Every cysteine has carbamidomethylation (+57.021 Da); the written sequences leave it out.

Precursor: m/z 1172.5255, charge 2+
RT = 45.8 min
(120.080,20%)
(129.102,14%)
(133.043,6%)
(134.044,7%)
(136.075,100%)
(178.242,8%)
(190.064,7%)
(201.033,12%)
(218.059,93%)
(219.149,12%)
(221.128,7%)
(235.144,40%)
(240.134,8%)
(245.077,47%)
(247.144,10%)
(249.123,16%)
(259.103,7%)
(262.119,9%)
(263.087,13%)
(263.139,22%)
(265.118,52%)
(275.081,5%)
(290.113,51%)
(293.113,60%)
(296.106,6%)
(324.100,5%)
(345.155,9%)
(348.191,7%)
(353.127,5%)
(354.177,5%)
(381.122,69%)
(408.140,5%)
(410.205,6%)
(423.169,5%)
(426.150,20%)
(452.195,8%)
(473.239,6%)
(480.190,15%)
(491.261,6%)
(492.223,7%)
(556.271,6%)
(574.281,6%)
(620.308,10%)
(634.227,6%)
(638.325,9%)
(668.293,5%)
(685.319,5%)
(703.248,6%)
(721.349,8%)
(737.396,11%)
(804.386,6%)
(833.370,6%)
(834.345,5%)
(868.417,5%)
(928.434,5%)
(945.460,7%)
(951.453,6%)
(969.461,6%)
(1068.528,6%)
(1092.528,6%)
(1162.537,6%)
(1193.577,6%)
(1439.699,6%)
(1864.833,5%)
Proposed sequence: GCYVGNSLTTEKNFTFVYED, 0.90
Mods: only the fixed ones; Chemical formula: C104H150N24O36S; Theoretical neutral mass: 2343.0365 Da; Neutral mass: 2343.036 Da
Ions assigned:
(120.080,20%) imm F
(129.102,14%) ?
(133.043,6%) imm C(cam)
(134.044,7%) y1+
(136.075,100%) imm Y
(178.242,8%) ?
(190.064,7%) a2+
(201.033,12%) ?
(218.059,93%) b2+
(219.149,12%) int FV-CO
(221.128,7%) int FT-CO
(235.144,40%) int YV-CO
(240.134,8%) ?
(245.077,47%) y2-H2O+
(247.144,10%) int FV
(249.123,16%) int FT
(259.103,7%) int GNS
(262.119,9%) int NF
(263.087,13%) y2+
(263.139,22%) int YV
(265.118,52%) int YE-CO
(275.081,5%) ?
(290.113,51%) ?
(293.113,60%) int YE
(296.106,6%) int CY-CO
(324.100,5%) int CY
(345.155,9%) ?
(348.191,7%) int TFV
(353.127,5%) a3+
(354.177,5%) ?
(381.122,69%) b3+
(408.140,5%) y3-H2O+
(410.205,6%) int FVY
(423.169,5%) int CYV
(426.150,20%) y3+
(452.195,8%) a4+
(473.239,6%) ?
(480.190,15%) b4+
(491.261,6%) int KNFT
(492.223,7%) ?
(556.271,6%) ?
(574.281,6%) ?
(620.308,10%) ?
(634.227,6%) b6-NH3+
(638.325,9%) ?
(668.293,5%) ?
(685.319,5%) ?
(703.248,6%) ?
(721.349,8%) ?
(737.396,11%) ?
(804.386,6%) ?
(833.370,6%) ?
(834.345,5%) b8-NH3+
(868.417,5%) ?
(928.434,5%) ?
(945.460,7%) ?
(951.453,6%) ?
(969.461,6%) ?
(1068.528,6%) ?
(1092.528,6%) ?
(1162.537,6%) y9+
(1193.577,6%) ?
(1439.699,6%) ?
(1864.833,5%) ?

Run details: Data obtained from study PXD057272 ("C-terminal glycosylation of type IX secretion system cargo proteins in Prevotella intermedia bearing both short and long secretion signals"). Origin (species): Prevotella intermedia ATCC 25611 = DSM 20706. Proteolytic enzyme: trypsin. The instrument in this experiment was Orbitrap Fusion Lumos.